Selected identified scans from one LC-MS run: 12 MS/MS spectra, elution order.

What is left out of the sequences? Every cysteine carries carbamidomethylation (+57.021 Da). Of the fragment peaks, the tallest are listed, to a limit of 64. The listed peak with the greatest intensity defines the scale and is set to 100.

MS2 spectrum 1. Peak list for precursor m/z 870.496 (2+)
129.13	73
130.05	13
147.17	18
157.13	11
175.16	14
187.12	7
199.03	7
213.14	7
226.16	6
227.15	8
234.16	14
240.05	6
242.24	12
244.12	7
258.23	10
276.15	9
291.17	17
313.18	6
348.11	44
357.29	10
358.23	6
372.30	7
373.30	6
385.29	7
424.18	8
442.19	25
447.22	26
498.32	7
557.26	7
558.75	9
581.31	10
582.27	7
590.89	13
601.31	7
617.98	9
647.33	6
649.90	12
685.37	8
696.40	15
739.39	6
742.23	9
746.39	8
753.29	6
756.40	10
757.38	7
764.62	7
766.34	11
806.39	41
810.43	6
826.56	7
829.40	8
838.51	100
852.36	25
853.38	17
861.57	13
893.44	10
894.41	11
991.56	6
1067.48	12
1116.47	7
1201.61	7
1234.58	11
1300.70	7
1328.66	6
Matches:
#1 ALKEPARPM[Oxidation]VAIVGGSK [0.99]
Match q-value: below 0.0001
Interpreted peaks: 129.13 is y1-H2O | 147.17 is y1 | 157.13 is a2 | 234.16 is y2 | 291.17 is y3 | 313.18 is b3 | 348.11 is y4 | 424.18 is b4-H2O | 442.19 is b4 | 447.22 is y5 | 590.89 is b11++ | 601.31 is y12++ | 647.33 is b12++ | 649.90 is y13++ | 766.34 is b7 | 861.57 is p-H2O++ | 1201.61 is y12

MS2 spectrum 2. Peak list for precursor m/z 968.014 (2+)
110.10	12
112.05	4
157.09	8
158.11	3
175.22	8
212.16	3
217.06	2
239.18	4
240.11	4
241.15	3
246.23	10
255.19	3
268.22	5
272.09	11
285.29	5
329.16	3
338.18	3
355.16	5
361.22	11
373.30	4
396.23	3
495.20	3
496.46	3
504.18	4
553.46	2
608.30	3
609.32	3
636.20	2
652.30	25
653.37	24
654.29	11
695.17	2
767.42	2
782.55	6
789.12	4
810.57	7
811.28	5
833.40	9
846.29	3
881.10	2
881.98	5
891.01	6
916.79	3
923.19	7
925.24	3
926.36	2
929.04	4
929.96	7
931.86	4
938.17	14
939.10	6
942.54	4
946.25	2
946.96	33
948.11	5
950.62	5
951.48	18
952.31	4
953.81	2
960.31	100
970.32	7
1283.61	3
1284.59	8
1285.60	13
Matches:
#1 RQQGGAIVTVASDAAHTPR [0.90]
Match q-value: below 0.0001
Interpreted peaks: 110.10 is Imm-H | 157.09 is y1-H2O | 175.22 is y1 | 255.19 is y2-NH3 | 268.22 is b2-NH3 | 272.09 is y2 | 285.29 is b2 | 355.16 is y3-H2O | 373.30 is y3 | 396.23 is b3-NH3 | 652.30 is y6 | 767.42 is y7 | 782.55 is a8 | 810.57 is b8 | 1283.61 is b13

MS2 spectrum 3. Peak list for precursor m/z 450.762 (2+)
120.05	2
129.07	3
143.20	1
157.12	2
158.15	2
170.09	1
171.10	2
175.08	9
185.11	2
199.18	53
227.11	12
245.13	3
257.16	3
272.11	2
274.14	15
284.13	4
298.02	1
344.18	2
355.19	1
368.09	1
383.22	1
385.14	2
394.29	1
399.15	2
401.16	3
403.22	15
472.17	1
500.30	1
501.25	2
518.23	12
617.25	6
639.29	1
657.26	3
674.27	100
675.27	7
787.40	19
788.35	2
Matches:
#1 LLGVDEVR [0.99]
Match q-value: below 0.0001
Interpreted peaks: 175.08 is y1 | 199.18 is a2 | 227.11 is b2 | 257.16 is y2-NH3 | 274.14 is y2 | 284.13 is b3 | 383.22 is b4 | 403.22 is y3 | 501.25 is y4-NH3 | 518.23 is y4 | 617.25 is y5 | 657.26 is y6-NH3 | 674.27 is y6 | 675.27 is y6 isotope | 787.40 is y7 | 788.35 is y7 isotope

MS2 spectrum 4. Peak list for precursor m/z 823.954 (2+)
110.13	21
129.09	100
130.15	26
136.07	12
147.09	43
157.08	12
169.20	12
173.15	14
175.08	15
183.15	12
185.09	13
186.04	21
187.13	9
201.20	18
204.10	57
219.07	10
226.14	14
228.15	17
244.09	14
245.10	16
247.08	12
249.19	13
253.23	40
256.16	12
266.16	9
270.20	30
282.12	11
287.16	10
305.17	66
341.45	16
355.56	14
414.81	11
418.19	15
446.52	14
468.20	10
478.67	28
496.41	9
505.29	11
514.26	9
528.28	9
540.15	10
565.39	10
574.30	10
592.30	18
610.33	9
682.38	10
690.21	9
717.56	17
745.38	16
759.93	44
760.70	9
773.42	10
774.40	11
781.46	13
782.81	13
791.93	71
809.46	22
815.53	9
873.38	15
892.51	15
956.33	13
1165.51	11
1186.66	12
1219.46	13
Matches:
#1 LRPM[Oxidation]PVVM[Oxidation]VSSLTGK [0.99]
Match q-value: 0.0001
Interpreted peaks: 129.09 is y1-H2O | 147.09 is y1 | 186.04 is y2-H2O | 204.10 is y2 | 253.23 is b2-NH3 | 270.20 is b2 | 287.16 is y3-H2O | 305.17 is y3 | 418.19 is y4 | 505.29 is y5 | 514.26 is b4 | 574.30 is y6-H2O | 592.30 is y6 | 682.38 is a6 | 781.46 is a7 | 809.46 is b7

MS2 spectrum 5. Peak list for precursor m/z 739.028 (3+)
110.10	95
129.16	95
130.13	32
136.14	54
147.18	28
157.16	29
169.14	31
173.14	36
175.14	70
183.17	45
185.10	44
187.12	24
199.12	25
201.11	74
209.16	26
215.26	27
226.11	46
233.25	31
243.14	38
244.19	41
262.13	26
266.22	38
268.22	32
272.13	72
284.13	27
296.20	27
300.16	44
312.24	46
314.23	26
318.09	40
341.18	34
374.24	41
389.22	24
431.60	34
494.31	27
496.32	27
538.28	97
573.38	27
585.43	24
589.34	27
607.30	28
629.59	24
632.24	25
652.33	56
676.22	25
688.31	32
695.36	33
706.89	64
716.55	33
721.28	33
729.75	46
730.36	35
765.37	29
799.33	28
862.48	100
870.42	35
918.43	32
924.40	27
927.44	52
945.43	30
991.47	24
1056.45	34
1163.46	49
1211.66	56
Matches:
#1 DKYSISASTVGDEPLNPEHR [0.99]
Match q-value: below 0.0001
Interpreted peaks: 110.10 is Imm-H | 136.14 is Imm-Y | 157.16 is y1-H2O | 175.14 is y1 | 226.11 is b2-H2O | 244.19 is b2 | 312.24 is y2 | 389.22 is b3-H2O | 494.31 is b4 | 496.32 is y8++ | 538.28 is y4 | 573.38 is y10-H2O++ | 589.34 is b5-H2O | 607.30 is b5 | 632.24 is y11++ | 652.33 is y5 | 765.37 is y6 or b7 | 862.48 is y7 | 991.47 is y8 | 1163.46 is y10

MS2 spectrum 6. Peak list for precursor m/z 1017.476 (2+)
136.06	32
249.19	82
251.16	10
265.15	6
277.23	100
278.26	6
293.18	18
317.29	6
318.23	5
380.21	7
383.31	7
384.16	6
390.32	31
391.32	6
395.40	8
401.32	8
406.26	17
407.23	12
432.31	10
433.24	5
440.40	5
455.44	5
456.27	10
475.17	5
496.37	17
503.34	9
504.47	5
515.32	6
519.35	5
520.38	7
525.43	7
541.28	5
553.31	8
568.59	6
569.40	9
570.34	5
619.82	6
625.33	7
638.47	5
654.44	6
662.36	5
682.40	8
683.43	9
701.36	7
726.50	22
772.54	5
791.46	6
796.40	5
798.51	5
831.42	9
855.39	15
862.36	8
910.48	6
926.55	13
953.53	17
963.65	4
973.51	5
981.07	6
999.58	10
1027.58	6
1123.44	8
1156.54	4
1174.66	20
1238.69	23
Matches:
#1 YIIYENPNTAETETM[Oxidation]TK [0.99]
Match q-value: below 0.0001
Interpreted peaks: 249.19 is a2 | 277.23 is b2 | 390.32 is b3 | 391.32 is b3 isotope | 395.40 is y3 | 496.37 is y4 | 525.43 is a4 | 553.31 is b4 | 619.82 is y11++ | 625.33 is y5 | 654.44 is a5 | 682.40 is b5 | 726.50 is y6 | 796.40 is b6 | 855.39 is y7 | 926.55 is y8 | 1027.58 is y9 | 1238.69 is y11

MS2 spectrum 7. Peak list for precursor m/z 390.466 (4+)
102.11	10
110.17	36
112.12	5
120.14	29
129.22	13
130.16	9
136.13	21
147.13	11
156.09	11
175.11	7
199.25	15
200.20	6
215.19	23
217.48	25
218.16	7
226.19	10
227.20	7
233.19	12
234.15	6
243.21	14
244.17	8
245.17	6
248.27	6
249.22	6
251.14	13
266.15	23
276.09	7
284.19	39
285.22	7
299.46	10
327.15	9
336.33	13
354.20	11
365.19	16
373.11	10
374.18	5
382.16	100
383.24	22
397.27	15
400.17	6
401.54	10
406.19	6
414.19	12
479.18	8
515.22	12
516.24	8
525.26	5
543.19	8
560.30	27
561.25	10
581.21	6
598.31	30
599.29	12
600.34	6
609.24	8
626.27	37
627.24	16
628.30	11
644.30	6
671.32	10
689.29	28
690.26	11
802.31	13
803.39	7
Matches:
#1 ENRPFILEYLHK [0.99]
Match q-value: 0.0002
Interpreted peaks: 102.11 is a1 | 110.17 is Imm-H | 120.14 is Imm-F | 136.13 is Imm-Y | 147.13 is y1 | 199.25 is y3++ | 266.15 is y2-H2O | 284.19 is y2 | 382.16 is b3-H2O | 383.24 is b3-H2O isotope | 397.27 is y3 | 400.17 is b3 | 479.18 is b4-H2O | 543.19 is y4-NH3 | 560.30 is y4 | 561.25 is y4 isotope | 626.27 is b5-H2O | 644.30 is b5 | 671.32 is y5-H2O | 689.29 is y5 | 690.26 is y5 isotope

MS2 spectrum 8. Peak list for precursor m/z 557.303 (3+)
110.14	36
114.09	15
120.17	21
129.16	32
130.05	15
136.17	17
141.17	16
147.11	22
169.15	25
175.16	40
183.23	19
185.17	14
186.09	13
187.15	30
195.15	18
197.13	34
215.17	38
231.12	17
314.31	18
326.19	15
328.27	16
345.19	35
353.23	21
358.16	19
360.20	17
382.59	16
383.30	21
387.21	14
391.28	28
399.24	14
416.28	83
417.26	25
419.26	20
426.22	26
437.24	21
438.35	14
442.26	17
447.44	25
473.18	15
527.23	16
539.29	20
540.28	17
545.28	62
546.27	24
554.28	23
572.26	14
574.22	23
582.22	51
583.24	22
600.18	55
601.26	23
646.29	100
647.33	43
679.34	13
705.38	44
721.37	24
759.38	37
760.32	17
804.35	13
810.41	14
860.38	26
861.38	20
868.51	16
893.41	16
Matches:
#1 EIGHYPITLTEAGLR [0.99]
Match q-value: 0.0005
Interpreted peaks: 110.14 is Imm-H | 136.17 is Imm-Y | 175.16 is y1 | 215.17 is a2 | 345.19 is y3 | 399.24 is y4-NH3 | 416.28 is y4 | 417.26 is y4 isotope | 437.24 is b4 | 545.28 is y5 | 546.27 is y5 isotope | 554.28 is b10-H2O++ | 572.26 is a5 | 582.22 is b5-H2O | 583.24 is b5-H2O isotope | 600.18 is b5 | 601.26 is b5 isotope | 646.29 is y6 | 647.33 is y6 isotope | 759.38 is y7 | 760.32 is y7 isotope | 810.41 is b7 | 860.38 is y8 | 893.41 is b8-H2O

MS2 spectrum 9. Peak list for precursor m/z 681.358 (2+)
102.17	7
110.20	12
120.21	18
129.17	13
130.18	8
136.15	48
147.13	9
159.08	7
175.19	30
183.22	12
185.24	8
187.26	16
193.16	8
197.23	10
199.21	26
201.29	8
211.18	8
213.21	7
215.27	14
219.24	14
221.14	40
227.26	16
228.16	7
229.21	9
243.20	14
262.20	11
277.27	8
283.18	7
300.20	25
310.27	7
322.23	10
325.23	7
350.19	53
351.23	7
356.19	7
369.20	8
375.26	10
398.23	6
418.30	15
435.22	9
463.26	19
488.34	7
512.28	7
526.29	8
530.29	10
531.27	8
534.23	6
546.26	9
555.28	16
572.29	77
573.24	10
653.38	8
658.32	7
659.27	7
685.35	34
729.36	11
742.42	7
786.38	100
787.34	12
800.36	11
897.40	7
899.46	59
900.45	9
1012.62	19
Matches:
#1 YGELLTLPNADR [0.99]
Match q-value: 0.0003
Interpreted peaks: 175.19 is y1 | 193.16 is a2 | 221.14 is b2 | 322.23 is a3 | 350.19 is b3 | 351.23 is b3 isotope | 435.22 is a4 | 463.26 is b4 | 555.28 is y5-NH3 | 572.29 is y5 | 573.24 is y5 isotope | 685.35 is y6 | 786.38 is y7 | 787.34 is y7 isotope | 899.46 is y8 | 900.45 is y8 isotope | 1012.62 is y9

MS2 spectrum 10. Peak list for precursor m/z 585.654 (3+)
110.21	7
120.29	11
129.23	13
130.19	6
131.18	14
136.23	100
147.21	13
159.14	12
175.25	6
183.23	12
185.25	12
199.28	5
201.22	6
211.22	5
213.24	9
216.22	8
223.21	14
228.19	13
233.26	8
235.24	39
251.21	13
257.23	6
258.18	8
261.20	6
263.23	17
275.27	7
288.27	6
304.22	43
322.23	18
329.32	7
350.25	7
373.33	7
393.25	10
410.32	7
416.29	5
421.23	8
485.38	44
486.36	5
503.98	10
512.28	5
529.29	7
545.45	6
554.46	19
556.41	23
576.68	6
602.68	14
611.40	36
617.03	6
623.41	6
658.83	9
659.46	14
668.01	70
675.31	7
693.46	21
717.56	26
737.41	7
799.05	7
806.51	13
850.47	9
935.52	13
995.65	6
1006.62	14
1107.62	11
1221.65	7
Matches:
#1 ASYVLNTAELHAPLQK [0.99]
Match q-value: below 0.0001
Interpreted peaks: 110.21 is Imm-H | 131.18 is a2 | 136.23 is Imm-Y | 147.21 is y1 | 159.14 is b2 | 257.23 is y2-H2O | 258.18 is y2-NH3 | 275.27 is y2 | 304.22 is b3-H2O | 322.23 is b3 | 393.25 is a4 | 421.23 is b4 | 485.38 is y4 | 486.36 is y4 isotope | 503.98 is y9++ | 545.45 is y10-H2O++ | 554.46 is y10++ | 556.41 is y5 | 611.40 is y11++ | 668.01 is y12++ | 693.46 is y6 | 717.56 is y13++ | 799.05 is y14++ | 806.51 is y7 | 935.52 is y8 | 1006.62 is y9 | 1107.62 is y10 | 1221.65 is y11

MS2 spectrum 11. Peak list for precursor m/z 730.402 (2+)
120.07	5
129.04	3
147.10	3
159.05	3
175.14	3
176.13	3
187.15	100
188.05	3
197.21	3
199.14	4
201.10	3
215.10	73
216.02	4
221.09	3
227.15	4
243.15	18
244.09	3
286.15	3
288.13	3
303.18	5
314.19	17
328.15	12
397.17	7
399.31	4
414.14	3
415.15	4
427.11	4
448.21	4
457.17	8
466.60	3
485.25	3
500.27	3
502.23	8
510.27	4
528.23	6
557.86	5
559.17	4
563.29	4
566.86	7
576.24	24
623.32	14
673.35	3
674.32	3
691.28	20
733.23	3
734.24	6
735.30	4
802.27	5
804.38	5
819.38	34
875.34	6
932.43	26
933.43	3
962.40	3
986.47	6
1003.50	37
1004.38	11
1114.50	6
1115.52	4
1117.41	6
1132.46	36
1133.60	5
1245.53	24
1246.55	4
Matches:
#1 TIIEALQDCLRK [0.99]
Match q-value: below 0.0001
Interpreted peaks: 129.04 is y1-H2O | 147.10 is y1 | 187.15 is a2 | 215.10 is b2 | 286.15 is y2-NH3 | 303.18 is y2 | 328.15 is b3 | 399.31 is y3-NH3 | 457.17 is b4 | 500.27 is a5 | 502.23 is y8++ | 510.27 is b5-H2O | 528.23 is b5 | 559.17 is y4-NH3 | 566.86 is y9++ | 576.24 is y4 | 623.32 is b6-H2O or y10++ | 673.35 is y5-H2O | 674.32 is y5-NH3 | 691.28 is y5 | 802.27 is y6-NH3 | 819.38 is y6 | 932.43 is y7 | 933.43 is y7 isotope | 986.47 is y8-NH3 | 1003.50 is y8 | 1004.38 is y8 isotope | 1114.50 is y9-H2O | 1132.46 is y9 | 1133.60 is y9 isotope | 1245.53 is y10 | 1246.55 is y10 isotope

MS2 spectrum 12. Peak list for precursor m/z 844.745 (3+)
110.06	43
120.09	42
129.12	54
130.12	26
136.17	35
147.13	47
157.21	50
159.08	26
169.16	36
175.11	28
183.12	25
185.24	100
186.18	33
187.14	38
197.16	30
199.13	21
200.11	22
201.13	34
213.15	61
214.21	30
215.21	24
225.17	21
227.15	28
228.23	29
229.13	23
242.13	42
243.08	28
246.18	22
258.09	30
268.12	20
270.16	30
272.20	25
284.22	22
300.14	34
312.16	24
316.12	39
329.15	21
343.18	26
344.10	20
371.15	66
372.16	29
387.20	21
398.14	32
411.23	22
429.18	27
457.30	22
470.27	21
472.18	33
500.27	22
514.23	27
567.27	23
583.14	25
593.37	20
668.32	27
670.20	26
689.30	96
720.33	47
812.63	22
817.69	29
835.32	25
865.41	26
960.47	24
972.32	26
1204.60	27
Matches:
#1 LAEDALEGVTGLVEYHDHFNRF [0.90]
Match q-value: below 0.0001
Interpreted peaks: 110.06 is Imm-H | 120.09 is Imm-F | 136.17 is Imm-Y | 157.21 is a2 | 185.24 is b2 | 411.23 is b4-H2O | 429.18 is b4 | 500.27 is b5 | 583.14 is y4 | 720.33 is y5 | 835.32 is y6 | 960.47 is y16++ | 972.32 is y7

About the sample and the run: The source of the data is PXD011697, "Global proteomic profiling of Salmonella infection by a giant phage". The biological source of the sample is Salmonella phage SPN3US. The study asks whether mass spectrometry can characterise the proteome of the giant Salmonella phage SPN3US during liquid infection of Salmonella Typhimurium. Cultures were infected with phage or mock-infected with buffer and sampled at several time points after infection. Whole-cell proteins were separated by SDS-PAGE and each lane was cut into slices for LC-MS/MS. The sample: material: cells; medium: M9CA medium with glucose. Peptides were produced with trypsin as the protease. Spectra were acquired on Orbitrap Fusion Lumos. Fragments were measured at unit resolution, so match them within 0.5 m/z.